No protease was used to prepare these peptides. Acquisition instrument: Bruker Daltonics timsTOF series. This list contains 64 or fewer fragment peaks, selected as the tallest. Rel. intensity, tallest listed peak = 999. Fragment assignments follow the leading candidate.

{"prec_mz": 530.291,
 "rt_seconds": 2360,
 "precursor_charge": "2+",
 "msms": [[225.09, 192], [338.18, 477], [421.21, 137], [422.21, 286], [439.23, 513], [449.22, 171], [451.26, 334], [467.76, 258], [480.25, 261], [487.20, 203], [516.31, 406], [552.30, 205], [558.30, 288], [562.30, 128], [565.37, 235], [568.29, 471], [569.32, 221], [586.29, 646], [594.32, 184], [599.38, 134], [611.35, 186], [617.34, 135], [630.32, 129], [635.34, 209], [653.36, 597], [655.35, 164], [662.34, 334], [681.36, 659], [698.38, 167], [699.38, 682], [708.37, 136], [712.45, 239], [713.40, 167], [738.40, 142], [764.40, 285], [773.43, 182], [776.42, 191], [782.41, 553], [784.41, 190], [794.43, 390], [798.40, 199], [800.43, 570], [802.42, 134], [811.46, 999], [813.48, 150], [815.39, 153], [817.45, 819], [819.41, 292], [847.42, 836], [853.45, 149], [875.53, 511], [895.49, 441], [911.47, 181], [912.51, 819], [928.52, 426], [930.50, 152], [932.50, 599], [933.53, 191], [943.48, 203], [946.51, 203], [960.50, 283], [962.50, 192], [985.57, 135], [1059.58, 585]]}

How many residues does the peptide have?
9 amino acid residues.

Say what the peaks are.
611.35 = y5 | 698.38 = y6 | 811.46 = y7 | 912.51 = y8 | 586.29 = b5 | 699.38 = b6 | 800.43 = b7 | 594.32 = y5-NH3 | 794.43 = y7-NH3 | 895.49 = y8-NH3 | 568.29 = b5-H2O | 782.41 = b7-H2O | 558.30 = a5 | 1059.58 = prec | 338.18 = internal LSH | 439.23 = internal TLSH | 451.26 = internal LSHI | 480.25 = internal HITQ

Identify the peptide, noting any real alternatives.
FTLSHITQL - 99%
Looks chimeric with: SPYLRPLTL, 2+, precursor 530.31. Ions: 599.38 = y5 | 617.34 = b5 | 875.53 = y7 | 928.52 = b8